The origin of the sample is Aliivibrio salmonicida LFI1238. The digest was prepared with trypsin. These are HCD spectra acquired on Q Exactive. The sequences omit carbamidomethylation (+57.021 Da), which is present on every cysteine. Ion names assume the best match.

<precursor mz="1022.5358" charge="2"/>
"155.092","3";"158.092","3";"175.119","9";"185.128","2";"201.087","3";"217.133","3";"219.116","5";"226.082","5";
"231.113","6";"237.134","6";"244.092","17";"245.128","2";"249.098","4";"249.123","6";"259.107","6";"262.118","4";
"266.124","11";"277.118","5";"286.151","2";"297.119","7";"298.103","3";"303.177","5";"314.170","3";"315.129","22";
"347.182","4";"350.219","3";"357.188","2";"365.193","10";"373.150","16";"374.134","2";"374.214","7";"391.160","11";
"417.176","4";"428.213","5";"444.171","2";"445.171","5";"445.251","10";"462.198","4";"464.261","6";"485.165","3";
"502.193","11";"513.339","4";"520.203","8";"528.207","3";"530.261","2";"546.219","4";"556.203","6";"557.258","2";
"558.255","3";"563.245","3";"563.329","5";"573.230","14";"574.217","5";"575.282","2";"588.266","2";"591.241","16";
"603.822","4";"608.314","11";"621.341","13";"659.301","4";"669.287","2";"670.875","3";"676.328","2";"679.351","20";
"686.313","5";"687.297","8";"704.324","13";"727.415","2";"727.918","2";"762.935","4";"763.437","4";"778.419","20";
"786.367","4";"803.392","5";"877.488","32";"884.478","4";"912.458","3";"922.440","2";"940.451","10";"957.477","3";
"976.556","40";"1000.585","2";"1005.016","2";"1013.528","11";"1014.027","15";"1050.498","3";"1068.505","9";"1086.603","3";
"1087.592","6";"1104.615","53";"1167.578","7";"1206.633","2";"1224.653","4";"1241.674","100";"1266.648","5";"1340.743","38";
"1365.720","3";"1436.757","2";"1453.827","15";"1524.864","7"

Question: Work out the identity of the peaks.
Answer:
y1 175.119
y3 303.177
y4 374.214
y5 445.251
y6 608.314
y7 679.351
y8 778.419
y9 877.488
y10 976.556
y11 1104.615
y12 1241.674
y12++ 621.341
y13 1340.743
y13++ 670.875
y14 1453.827
y14++ 727.415
y15 1524.864
y15++ 762.935
y17++ 884.478
b2 277.118
b3 391.160
b4 520.203
b5 591.241
b6 704.324
b7 803.392
b8 940.451
b9 1068.505
b10 1167.578
b11 1266.648
b12 1365.720
b13 1436.757
y1-NH3 158.092
y3-NH3 286.151
y4-NH3 357.188
y11-NH3 1087.592
y12-NH3 1224.653
b2-H2O 259.107
b3-H2O 373.150
b3-NH3 374.134
b4-H2O 502.193
b5-H2O 573.230
b5-NH3 574.217
b6-H2O 686.313
b6-NH3 687.297
b7-NH3 786.367
b8-H2O 922.440
b9-H2O 1050.498
b10-H2O++ 575.282
a2 249.123
a5 563.245
a6 676.328
a8 912.458
precursor-H2O++ 1013.528
precursor-NH3++ 1014.027
internal AL 185.128
internal EA 201.087
internal NE-H2O 226.082
internal VH 237.134
internal NE 244.092
internal FN 262.118
internal HQ 266.124
internal NEA-H2O 297.119
internal EAL 314.170
internal NEA 315.129
internal LVH 350.219
internal VHQ 365.193
internal NEAL 428.213
internal FNEA 462.198
internal VHQV 464.261
y14++ isotope 727.918
y15++ isotope 763.437

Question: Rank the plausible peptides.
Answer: EFNEALVHQVVVAYAAGAR
ID confidence: 99%

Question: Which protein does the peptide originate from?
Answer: Large ribosomal subunit protein uL4 (rplD, B6EPS6), residues 21 to 39.

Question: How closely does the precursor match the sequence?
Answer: Calculated m/z: 1022.5342; error: +1.6 ppm.

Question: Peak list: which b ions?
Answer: b2, b3, b4, b5, b6, b7, b8, b9, b10, b11, b12 and b13.